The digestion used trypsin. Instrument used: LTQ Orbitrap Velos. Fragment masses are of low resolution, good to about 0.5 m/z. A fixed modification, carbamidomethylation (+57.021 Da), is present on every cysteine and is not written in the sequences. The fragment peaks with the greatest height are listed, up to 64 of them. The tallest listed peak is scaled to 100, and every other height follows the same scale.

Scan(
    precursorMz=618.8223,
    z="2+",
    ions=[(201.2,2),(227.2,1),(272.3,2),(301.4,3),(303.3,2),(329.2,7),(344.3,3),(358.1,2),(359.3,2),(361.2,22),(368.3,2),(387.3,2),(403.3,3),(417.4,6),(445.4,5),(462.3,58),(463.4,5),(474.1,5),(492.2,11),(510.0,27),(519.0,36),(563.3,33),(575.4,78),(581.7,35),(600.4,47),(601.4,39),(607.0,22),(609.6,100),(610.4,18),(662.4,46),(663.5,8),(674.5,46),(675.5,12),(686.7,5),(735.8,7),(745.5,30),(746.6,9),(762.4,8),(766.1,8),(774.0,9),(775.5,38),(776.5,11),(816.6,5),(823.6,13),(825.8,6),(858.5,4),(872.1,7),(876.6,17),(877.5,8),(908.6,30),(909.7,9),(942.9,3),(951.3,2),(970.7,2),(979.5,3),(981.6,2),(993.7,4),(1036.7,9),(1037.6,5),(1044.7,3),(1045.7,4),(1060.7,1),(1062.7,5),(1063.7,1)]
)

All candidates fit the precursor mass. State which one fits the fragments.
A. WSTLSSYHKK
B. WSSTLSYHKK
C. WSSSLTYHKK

Result: B, WSSTLSYHKK.

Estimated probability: 90%
Ions assigned: {"precursor-H2O^2": 609.6, "y4": 575.4, "b4": 462.3, "y5": 662.4, "y6": 775.5, "b3": 361.2, "y7": 876.6, "y6+i": 776.5, "y7+i": 877.5, "y5+i": 663.5, "b4+i": 463.4, "a9": 1062.7, "y7-H2O": 858.5}